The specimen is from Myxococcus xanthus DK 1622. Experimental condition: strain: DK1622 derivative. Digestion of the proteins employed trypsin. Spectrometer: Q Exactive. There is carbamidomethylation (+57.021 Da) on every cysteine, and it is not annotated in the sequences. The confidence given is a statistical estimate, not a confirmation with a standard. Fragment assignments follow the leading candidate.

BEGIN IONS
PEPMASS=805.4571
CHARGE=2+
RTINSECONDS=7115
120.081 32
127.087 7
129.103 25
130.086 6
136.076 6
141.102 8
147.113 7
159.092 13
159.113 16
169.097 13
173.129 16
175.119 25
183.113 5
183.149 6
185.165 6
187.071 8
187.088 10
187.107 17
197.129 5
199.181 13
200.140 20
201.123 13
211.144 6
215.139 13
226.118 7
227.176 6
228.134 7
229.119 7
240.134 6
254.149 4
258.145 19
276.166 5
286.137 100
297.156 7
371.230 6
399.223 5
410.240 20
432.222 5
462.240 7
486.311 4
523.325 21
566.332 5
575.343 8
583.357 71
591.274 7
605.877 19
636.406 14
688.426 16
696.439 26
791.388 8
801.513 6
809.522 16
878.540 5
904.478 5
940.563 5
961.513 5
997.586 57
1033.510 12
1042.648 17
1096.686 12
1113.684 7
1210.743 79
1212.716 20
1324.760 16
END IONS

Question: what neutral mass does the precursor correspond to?
Take the m/z, subtract 1.00728, multiply what remains by 2, and you get 1608.900 Da.

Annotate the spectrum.
159.092	imm W
175.119	y(1)
276.166	y(2)
566.332	y(5)-NH3
583.357	y(5)
696.439	y(6)
809.522	y(7)
940.563	y(8)
997.586	y(9)
1324.760	y(12)

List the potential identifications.
VWIDVGMLLPPLTR - 99%

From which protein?
Porin (MXAN_5855, Q1D031), residues 133 to 146.

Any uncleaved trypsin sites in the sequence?
None.